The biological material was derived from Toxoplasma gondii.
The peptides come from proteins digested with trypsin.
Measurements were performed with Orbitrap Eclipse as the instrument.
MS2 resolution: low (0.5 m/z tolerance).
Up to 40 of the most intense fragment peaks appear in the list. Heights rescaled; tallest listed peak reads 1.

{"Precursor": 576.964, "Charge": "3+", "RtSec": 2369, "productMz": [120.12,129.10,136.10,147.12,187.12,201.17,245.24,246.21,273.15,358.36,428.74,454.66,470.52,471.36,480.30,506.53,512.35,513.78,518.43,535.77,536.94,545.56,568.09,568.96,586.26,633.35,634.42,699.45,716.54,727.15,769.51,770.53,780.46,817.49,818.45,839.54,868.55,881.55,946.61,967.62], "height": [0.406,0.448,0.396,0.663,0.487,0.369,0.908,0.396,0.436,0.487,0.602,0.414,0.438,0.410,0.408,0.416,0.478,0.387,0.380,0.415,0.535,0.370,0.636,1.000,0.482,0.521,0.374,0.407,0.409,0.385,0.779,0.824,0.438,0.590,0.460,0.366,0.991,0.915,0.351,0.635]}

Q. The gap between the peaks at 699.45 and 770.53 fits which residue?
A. Measured gap 71.08 versus residue mass 71.04: a match to alanine (A).

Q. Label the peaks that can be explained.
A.
147.12: y_1
358.36: y_3
586.26: y_5
699.45: y_6
770.53: y_7
470.52: b_4
480.30: b_9^2
129.10: a_1 or y_1-18

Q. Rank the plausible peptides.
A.
  RLAEEASDSAIDLPNK - 99%

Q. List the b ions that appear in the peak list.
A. b4 and b9.

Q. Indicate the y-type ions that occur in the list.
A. y1, y3, y5, y6 and y7.

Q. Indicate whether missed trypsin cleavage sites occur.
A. Count: 1. Location: after R1.

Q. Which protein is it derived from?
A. IQ calmodulin-binding motif domain-containing protein (TGME49_285150, S8GGF3), residues 326 to 341.